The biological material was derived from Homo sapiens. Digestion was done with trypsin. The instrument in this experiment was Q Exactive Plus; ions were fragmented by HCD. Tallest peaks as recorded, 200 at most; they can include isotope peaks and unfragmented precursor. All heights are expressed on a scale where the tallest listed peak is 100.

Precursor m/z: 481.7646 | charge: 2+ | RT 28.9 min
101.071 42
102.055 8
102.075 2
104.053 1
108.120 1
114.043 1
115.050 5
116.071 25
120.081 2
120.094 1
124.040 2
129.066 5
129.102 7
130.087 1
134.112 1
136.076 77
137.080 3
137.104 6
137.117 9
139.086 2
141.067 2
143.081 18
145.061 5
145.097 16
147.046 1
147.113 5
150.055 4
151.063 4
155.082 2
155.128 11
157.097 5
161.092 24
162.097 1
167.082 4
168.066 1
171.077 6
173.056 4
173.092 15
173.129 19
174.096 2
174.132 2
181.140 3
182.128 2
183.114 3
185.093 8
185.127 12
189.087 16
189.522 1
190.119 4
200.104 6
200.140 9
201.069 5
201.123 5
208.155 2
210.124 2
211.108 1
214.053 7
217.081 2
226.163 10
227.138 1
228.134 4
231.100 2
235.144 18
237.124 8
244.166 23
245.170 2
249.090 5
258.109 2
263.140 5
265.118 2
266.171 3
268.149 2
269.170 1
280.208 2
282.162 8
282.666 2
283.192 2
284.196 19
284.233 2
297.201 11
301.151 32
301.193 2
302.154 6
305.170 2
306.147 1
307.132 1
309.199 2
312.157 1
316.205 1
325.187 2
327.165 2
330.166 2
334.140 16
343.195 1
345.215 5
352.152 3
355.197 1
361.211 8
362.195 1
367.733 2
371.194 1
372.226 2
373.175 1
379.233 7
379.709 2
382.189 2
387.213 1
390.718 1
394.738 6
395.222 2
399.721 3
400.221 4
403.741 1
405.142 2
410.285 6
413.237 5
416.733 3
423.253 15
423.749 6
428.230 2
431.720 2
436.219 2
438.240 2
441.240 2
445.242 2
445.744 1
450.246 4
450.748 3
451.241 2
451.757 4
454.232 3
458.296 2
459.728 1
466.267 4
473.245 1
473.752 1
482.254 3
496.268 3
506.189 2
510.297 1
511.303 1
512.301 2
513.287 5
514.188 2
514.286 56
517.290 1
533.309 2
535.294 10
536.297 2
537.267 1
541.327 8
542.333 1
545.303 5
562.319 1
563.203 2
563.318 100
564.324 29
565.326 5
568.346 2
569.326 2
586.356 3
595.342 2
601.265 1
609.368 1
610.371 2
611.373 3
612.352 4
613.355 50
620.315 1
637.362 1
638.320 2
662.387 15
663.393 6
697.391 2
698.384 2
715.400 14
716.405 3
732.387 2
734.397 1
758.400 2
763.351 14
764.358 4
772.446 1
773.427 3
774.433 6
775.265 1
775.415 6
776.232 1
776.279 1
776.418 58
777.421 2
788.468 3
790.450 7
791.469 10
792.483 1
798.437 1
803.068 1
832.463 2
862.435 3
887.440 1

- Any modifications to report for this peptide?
  Yes. Modification entry: a heavy SILAC label on R9.

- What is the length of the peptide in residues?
  It has 9 residues.

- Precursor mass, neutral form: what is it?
  Taking the proton mass 1.00728 off the m/z and then multiplying by 2 gives 961.515 Da.

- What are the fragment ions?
  185.13,y1
379.23,y3
466.27,y4
563.32,y5
282.16,y5++
662.39,y6
790.45,y7
173.09,b2
301.15,b3
400.22,b4
545.30,y5-H2O
387.21,y7-NH3++
155.08,b2-H2O
145.10,a2
372.23,a4
325.19,int(QVP)
101.07,Q immonium
102.08,Q immonium M+1
174.10,b2 M+1
282.67,y5++ M+1
302.15,b3 M+1
564.32,y5 M+1
565.33,y5 M+2
663.39,y6 M+1

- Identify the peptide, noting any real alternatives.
  TAQVPSPPR(+10.01) [0.90]